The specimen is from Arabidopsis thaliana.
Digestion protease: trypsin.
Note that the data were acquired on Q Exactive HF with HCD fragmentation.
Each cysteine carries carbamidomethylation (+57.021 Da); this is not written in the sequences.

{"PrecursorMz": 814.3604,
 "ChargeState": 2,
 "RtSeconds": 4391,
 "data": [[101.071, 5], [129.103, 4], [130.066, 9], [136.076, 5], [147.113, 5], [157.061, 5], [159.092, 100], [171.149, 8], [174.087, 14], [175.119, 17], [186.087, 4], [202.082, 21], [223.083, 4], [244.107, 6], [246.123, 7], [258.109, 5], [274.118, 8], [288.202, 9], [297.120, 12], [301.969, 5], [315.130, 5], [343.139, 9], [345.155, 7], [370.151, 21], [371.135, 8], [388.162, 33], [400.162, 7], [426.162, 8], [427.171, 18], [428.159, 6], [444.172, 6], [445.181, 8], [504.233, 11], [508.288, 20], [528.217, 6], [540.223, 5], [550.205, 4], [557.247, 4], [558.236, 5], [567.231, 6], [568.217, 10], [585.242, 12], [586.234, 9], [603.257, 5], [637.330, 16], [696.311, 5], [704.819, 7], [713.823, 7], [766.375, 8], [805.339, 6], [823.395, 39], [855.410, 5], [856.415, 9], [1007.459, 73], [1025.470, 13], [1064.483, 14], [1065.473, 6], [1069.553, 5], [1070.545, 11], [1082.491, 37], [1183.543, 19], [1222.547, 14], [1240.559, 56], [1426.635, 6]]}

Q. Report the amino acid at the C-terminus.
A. Arginine, R.

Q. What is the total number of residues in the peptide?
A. Residue count: 14.

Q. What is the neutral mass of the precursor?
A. With 1.00728 as the proton mass, (m/z − 1.00728) × 2 = 1626.706 Da.

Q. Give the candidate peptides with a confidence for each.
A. NSWGTGW[Oxidation]GEEGYIR (0.90)

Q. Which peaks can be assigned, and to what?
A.
175.119 → y1
288.202 → y2
508.288 → y4
637.330 → y5
766.375 → y6
823.395 → y7
1025.470 → y8
1082.491 → y9
1183.543 → y10
1240.559 → y11
1426.635 → y12
713.823 → y12++
202.082 → b2
388.162 → b3
445.181 → b4
603.257 → b6
1007.459 → y8-H2O
504.233 → y8-H2O++
1064.483 → y9-H2O
1065.473 → y9-NH3
1222.547 → y11-H2O
704.819 → y12-H2O++
370.151 → b3-H2O
371.135 → b3-NH3
427.171 → b4-H2O
428.159 → b4-NH3
528.217 → b5-H2O
585.242 → b6-H2O
174.087 → a2
244.107 → internal WG
246.123 → internal SW-CO
274.118 → internal SW
345.155 → internal WGT
136.076 → immonium Y
159.092 → immonium W

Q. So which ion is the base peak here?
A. m/z 159.092 is assigned as immonium W, that is, the immonium ion of tryptophan.

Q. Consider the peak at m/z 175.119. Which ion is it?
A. m/z 175.119 is y1: the last residue (R), charge 1+.